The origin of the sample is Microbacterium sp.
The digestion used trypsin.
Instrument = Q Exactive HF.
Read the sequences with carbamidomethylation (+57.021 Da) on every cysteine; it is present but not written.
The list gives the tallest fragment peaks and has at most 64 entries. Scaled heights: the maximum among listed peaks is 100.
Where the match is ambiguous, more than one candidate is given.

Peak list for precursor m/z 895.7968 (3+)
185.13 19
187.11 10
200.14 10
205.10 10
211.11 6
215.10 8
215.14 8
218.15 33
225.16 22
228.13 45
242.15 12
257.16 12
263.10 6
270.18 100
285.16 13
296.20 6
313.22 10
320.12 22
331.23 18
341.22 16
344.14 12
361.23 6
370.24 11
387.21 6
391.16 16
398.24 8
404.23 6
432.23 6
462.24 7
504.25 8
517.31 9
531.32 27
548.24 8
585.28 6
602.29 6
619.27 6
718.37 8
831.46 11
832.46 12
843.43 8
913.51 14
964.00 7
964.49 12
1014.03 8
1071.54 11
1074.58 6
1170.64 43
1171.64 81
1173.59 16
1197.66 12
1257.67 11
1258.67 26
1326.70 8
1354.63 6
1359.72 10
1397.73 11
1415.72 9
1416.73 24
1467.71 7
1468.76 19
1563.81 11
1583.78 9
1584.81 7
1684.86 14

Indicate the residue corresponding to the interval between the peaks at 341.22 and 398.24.
The difference is 57.02, which corresponds to glycine (G), residue mass 57.02.

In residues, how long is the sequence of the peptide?
It has 27 residues.

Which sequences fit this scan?
GVLAGFDVEITDAAEGARPGLDAEIAK
Chance of being right: 0.99
Other possibilities: none found

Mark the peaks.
{"y2-18": 200.14, "y2": 218.15, "int(LAG)": 242.15, "b3": 270.18, "y3-18": 313.22, "int(GFD)": 320.12, "y3": 331.23, "b4": 341.22, "int(DVE)": 344.14, "a5": 370.24, "b5": 398.24, "y5": 531.32, "y9": 913.51, "b20^2": 964.00, "y12": 1197.66, "y13": 1326.70, "y14": 1397.73, "y15": 1468.76, "y16": 1583.78, "y17": 1684.86}

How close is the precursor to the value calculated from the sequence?
Since the calculated m/z is 895.7959, the error works out to +1.1 ppm.

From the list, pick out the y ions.
y2, y3, y5, y9, y12, y13, y14, y15, y16 and y17.

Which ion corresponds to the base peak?
Ion b3 is the peak at m/z 270.18: the first 3 residues (GVL), charge 1+.